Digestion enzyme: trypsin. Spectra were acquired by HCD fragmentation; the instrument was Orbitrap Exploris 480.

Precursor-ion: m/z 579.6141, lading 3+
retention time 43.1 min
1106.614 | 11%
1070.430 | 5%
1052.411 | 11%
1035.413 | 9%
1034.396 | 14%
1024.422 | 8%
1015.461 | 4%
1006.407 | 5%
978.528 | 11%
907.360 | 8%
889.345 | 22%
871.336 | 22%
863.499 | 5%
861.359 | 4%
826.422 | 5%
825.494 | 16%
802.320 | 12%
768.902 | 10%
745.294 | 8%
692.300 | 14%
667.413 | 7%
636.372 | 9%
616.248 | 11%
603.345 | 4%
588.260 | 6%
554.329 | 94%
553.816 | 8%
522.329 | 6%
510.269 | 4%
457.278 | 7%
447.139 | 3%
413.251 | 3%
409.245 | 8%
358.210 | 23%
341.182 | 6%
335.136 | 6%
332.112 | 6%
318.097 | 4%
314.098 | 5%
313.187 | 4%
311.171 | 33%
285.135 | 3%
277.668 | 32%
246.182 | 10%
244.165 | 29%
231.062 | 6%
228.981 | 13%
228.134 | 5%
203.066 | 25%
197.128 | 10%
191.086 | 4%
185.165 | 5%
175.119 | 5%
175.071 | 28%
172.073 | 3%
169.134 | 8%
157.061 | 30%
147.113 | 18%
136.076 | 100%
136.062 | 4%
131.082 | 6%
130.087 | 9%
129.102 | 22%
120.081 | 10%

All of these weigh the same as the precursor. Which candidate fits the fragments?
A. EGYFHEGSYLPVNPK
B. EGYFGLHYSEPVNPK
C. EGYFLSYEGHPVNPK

Choice A, EGYFHEGSYLPVNPK.

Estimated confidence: secure, 99%
Peak assignments: 120.081 [imm F] | 129.102 [y1-18] | 130.087 [y1-17] | 136.076 [imm Y] | 147.113 [y1] | 169.134 [internal PV-28] | 197.128 [internal PV] | 244.165 [y2] | 277.668 [y5^2] | 285.135 [internal FH] | 311.171 [internal PVN] | 341.182 [y3-17] | 358.210 [y3] | 457.278 [y4] | 554.329 [y5] | 616.248 [b5-18] | 667.413 [y6] | 745.294 [b6-18] | 802.320 [b7-18] | 889.345 [b8-18] | 907.360 [b8] | 1052.411 [b9-18] | 1070.430 [b9]